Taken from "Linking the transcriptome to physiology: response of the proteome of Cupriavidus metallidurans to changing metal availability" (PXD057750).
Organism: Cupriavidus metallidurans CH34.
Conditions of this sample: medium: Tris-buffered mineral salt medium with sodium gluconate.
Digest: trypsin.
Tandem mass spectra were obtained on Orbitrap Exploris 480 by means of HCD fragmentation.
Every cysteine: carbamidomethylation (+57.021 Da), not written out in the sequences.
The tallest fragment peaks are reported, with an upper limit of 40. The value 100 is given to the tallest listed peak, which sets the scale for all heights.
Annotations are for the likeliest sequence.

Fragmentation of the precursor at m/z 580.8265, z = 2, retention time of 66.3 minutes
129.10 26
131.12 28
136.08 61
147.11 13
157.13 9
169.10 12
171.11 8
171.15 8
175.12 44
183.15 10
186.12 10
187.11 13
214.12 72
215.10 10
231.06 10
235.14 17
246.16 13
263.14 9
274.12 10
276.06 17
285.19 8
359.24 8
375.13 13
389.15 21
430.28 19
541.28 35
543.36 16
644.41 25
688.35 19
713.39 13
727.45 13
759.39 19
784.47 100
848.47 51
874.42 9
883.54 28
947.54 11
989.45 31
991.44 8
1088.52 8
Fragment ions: 175.12: y1; 186.12: a3; 214.12: b3; 246.16: y2; 359.24: y3; 430.28: y4; 543.36: y5; 644.41: y6; 727.45: y7-CH4SO; 784.47: y8-CH4SO; 848.47: y8; 883.54: y9-CH4SO; 947.54: y9
Peptide: GGVVGM[Oxidation]TLAIAR (99%)
Modified residues: oxidation on M6
Molecular formula: C49H89N15O15S
Monoisotopic mass: 1159.6383 Da
Backbone bonds with an ion: 8 of 11
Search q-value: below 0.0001
Protein match: Short-chain alcohol dehydrogenase/3-hydroxyacyl-CoA dehydrogenase (Rmet_0531, Q1LR09)
Species: Cupriavidus metallidurans
Residues the ladder does not order: G1-V3, G5-M6